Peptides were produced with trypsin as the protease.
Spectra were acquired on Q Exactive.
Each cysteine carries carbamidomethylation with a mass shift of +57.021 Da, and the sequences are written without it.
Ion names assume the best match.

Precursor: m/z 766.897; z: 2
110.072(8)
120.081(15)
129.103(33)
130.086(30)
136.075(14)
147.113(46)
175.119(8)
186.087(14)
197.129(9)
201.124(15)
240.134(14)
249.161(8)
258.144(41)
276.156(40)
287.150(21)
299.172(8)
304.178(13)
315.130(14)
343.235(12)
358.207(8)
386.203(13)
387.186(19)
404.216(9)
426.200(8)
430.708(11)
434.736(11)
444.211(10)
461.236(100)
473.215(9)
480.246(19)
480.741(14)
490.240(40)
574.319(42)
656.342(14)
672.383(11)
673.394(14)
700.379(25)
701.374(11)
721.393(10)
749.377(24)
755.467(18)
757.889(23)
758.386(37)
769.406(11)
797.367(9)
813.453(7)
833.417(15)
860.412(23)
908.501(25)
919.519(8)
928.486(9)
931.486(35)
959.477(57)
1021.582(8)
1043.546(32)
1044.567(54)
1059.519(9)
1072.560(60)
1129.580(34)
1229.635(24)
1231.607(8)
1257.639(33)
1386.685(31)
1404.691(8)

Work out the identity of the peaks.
{"147.11": "y1", "276.16": "y2", "404.22": "y3", "461.24": "y4", "574.32": "y5", "673.39": "y6", "833.42": "y7", "1043.55": "y9", "304.18": "b2", "490.24": "b4", "700.38": "b6", "860.41": "b7", "430.71": "b7 2+", "959.48": "b8", "480.25": "b8 2+", "1072.56": "b9", "1129.58": "b10", "1257.64": "b11", "1386.69": "b12", "129.10": "y1-H2O", "130.09": "y1-NH3", "258.14": "y2-H2O", "386.20": "y3-H2O", "387.19": "y3-NH3", "444.21": "y4-NH3", "928.49": "y8-H2O", "287.15": "b2-NH3", "473.22": "b4-NH3", "672.38": "a6", "931.49": "a8", "1044.57": "a9", "757.89": "precursor-H2O 2+", "758.39": "precursor-NH3 2+", "186.09": "int(GQ)", "299.17": "int(IGQ)", "315.13": "int(GQE)", "120.08": "immonium F"}

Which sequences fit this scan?
FRGEPICVIGQEK
Confidence: firm
Alternative assignments: none